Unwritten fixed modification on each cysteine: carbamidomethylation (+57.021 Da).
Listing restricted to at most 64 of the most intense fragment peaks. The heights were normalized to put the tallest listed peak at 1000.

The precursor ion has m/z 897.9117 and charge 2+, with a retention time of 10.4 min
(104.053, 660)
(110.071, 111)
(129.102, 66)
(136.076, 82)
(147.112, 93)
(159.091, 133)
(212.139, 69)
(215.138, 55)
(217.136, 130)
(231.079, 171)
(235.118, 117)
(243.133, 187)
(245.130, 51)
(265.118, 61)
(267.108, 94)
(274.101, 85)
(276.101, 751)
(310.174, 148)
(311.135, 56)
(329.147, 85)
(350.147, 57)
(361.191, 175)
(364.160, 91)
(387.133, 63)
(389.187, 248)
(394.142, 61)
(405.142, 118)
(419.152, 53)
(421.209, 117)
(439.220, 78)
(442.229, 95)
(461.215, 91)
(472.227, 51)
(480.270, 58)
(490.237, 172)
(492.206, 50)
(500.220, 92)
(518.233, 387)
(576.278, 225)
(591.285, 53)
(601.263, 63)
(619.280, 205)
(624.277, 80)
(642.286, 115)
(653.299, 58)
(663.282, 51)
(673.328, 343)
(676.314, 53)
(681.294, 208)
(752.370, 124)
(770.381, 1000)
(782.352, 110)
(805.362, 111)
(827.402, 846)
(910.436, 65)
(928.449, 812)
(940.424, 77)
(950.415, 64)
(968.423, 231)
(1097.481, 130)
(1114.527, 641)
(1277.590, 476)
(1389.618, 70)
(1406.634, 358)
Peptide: SGMIEYWTGPPHEYK (prob. 99%)
Bonds covered: 12 of 14; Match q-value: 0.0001; Precursor neutral mass: 1793.809 Da
Matched peaks: imm M = 104.053 | imm H = 110.071 | y1-H2O = 129.102 | imm Y = 136.076 | y1 = 147.112 | imm W = 159.091 | int IE-CO = 215.138 | int MI-CO = 217.136 | int PH = 235.118 | int IE = 243.133 | int MI = 245.130 | int HE = 267.108 | b3 = 276.101 | y2 = 310.174 | int YW = 350.147 | a4 = 361.191 | int PHE = 364.160 | b4 = 389.187 | y3-H2O = 421.209 | y3 = 439.220 | int PPHE = 461.215 | b5-H2O = 500.220 | b5 = 518.233 | y4 = 576.278 | int PPHEY = 624.277 | a6 = 653.299 | b6-H2O = 663.282 | y5 = 673.328 | b6 = 681.294 | y6-H2O = 752.370 | y6 = 770.381 | y7 = 827.402 | y8-H2O = 910.436 | y8 = 928.449 | a8 = 940.424 | b8-H2O = 950.415 | b8 = 968.423 | y9 = 1114.527 | y10 = 1277.590 | y11-NH3 = 1389.618 | y11 = 1406.634

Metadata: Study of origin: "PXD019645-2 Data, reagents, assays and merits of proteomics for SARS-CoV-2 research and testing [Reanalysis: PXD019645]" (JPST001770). Proteolytic enzyme: trypsin. Data were collected on Orbitrap Fusion Lumos.